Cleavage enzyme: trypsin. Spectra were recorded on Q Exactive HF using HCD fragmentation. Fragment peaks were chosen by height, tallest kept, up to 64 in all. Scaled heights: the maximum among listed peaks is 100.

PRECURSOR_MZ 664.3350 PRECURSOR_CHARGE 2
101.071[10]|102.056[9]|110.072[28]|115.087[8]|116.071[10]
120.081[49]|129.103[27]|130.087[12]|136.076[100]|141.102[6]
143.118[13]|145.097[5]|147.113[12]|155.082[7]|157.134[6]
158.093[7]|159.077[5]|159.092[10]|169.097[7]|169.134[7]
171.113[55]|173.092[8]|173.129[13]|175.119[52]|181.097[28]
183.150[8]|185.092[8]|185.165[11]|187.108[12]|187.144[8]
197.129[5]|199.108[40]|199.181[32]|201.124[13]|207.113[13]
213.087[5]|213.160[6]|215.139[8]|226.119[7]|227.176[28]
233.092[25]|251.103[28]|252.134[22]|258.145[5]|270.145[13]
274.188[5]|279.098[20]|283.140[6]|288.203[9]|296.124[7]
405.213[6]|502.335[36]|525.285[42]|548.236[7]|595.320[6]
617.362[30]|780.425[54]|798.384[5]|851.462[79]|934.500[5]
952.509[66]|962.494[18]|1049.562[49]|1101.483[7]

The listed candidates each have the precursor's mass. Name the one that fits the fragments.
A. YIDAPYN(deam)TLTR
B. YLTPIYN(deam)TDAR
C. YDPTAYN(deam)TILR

Option C, YDPTAYN(deam)TILR. Matched b and y fragment ions: 1 for A, 1 for B and 11 for C.

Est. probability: 99%
Fragment annotation:
* 136.076 = imm(Y)
* 145.097 = int(TA-CO)
* 155.082 = int(TA-H2O)
* 158.093 = y1-NH3
* 171.113 = int(PT-CO)
* 173.092 = int(TA)
* 175.119 = y1
* 181.097 = int(PT-H2O)
* 185.092 = int(DP-CO)
* 187.144 = int(TI-CO)
* 197.129 = int(TI-H2O)
* 199.108 = int(PT)
* 199.181 = int(IL-CO)
* 213.087 = int(DP)
* 215.139 = int(TI)
* 227.176 = int(IL)
* 251.103 = a2
* 252.134 = int(PTA-H2O)
* 270.145 = int(PTA)
* 279.098 = b2
* 288.203 = y2
* 502.335 = y4
* 525.285 = y9^2
* 548.236 = b5
* 617.362 = y5
* 780.425 = y6
* 851.462 = y7
* 934.500 = y8-H2O
* 952.509 = y8
* 1049.562 = y9